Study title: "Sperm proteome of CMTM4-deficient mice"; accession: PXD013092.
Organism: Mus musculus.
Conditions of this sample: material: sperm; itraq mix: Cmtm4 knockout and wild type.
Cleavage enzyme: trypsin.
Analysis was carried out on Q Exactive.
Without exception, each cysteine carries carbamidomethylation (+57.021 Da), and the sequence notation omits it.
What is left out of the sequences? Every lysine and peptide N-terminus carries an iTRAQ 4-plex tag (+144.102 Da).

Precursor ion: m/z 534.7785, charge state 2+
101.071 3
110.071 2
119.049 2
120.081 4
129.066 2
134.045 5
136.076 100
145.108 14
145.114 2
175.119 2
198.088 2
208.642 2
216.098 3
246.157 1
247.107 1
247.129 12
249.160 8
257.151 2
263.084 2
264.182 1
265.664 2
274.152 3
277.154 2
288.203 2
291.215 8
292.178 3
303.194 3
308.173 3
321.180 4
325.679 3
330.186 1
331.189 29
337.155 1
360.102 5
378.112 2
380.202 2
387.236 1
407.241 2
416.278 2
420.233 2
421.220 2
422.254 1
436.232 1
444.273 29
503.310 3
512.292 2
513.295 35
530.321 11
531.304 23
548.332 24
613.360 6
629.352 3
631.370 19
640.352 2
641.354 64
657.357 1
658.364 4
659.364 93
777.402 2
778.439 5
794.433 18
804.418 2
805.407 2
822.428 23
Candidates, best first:
#1 WLSQYID | 99%
Calculated mass: 1067.5409 Da
Mass error: +1.4 ppm
Explained intensity: 79%
Backbone bonds with an ion: 6 of 6
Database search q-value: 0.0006
Species: Mus musculus
Observed mass: 1067.542 Da
Assignments: 101.071 is imm Q | 134.045 is y1 | 136.076 is imm Y | 145.108 is intact tag | 198.088 is int SQ-H2O | 216.098 is int SQ | 247.129 is y2 | 249.160 is int YI-CO | 277.154 is int YI | 303.194 is a1 | 331.189 is b1 | 416.278 is a2 | 444.273 is b2 | 503.310 is a3 | 513.295 is b3-H2O | 531.304 is b3 | 631.370 is a4 | 641.354 is b4-H2O | 659.364 is b4 | 794.433 is a5 | 804.418 is b5-H2O | 805.407 is b5-NH3 | 822.428 is b5